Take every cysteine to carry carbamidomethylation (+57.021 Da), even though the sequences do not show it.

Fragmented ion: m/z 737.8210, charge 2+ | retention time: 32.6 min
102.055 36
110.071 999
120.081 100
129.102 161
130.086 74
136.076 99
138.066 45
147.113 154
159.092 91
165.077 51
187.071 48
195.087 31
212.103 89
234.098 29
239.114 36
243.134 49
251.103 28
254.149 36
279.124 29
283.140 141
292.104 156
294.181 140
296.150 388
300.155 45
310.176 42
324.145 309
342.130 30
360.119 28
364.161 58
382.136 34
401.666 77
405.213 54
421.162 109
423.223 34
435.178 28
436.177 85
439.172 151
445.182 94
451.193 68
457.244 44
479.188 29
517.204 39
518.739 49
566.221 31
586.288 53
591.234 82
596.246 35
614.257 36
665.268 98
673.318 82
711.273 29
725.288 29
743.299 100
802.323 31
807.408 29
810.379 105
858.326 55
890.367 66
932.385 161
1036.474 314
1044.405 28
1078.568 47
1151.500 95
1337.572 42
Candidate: HWDPEHSYEFK - 0.99
Modifications: none
Elemental formula: C69H87N17O20
Theoretical neutral mass: 1473.6313 Da
Error: -2.6 ppm
Intensity explained: 75%
Cleavages seen: 9 of 10
Source protein: 1,4-alpha-glucan-branching enzyme (GBE1, Q04446)
Residues: 177-187
Protein's organism: Homo sapiens
Order taken from the database: P4-E5
Peak assignments: 102.055 immonium E, 110.071 immonium H, 120.081 immonium F, 129.102 y1-H2O, 130.086 y1-NH3, 136.076 immonium Y, 147.113 y1, 159.092 immonium W, 251.103 SY internal, 294.181 y2, 296.150 a2, 324.145 b2, 342.130 DPE internal, 364.161 PEH internal, 401.666 b6 2+, 405.213 y3-H2O, 421.162 b3-H2O, 423.223 y3, 436.177 b7-H2O 2+, 439.172 b3, 445.182 b7 2+, 451.193 PEHS internal, 479.188 DPEH internal, 517.204 EHSY internal, 518.739 y8 2+, 586.288 y4, 591.234 b9 2+, 614.257 PEHSY internal, 665.268 b5, 673.318 y5, 743.299 PEHSYE internal, 802.323 b6, 810.379 y6, 1036.474 y8, 1151.500 y9, 1337.572 y10

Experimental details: Sample species: Homo sapiens. Sample details: clinical group: histologically normal; time: adult; material: liver; extract: basic reversed-phase peptide fractionation; method: basic reversed-phase fractionation, LTQ Orbitrap Velos; fraction: 21. Fragmented by HCD.